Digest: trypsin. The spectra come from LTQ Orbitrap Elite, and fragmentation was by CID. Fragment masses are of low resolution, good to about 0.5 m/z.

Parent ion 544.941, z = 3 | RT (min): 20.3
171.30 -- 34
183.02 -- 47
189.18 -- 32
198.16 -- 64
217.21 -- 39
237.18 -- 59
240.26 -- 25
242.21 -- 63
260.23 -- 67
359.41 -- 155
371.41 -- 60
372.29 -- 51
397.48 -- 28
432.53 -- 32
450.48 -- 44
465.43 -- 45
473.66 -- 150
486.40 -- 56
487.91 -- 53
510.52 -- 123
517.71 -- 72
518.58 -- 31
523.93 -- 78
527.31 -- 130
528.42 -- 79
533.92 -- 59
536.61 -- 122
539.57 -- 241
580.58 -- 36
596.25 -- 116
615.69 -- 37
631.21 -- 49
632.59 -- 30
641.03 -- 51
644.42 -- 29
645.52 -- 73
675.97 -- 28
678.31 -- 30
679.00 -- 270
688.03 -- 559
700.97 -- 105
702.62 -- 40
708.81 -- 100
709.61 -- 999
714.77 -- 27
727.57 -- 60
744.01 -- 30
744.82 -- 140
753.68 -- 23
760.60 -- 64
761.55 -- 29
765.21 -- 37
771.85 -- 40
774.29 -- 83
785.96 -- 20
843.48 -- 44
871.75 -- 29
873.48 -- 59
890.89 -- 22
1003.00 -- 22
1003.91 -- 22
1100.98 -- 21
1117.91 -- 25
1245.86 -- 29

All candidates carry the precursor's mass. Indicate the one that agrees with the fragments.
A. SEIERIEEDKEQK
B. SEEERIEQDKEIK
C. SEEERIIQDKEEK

B fits best. b and y ions matched: 4 for A, 12 for B and 9 for C.

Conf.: near certain, 99%
Peaks accounted for:
mz,ion
217.21,b2
371.41,y3-H2O
517.71,y4
518.58,y4 13C
632.59,y5
708.81,y11(2+)
760.60,y6
761.55,y6 13C
873.48,b7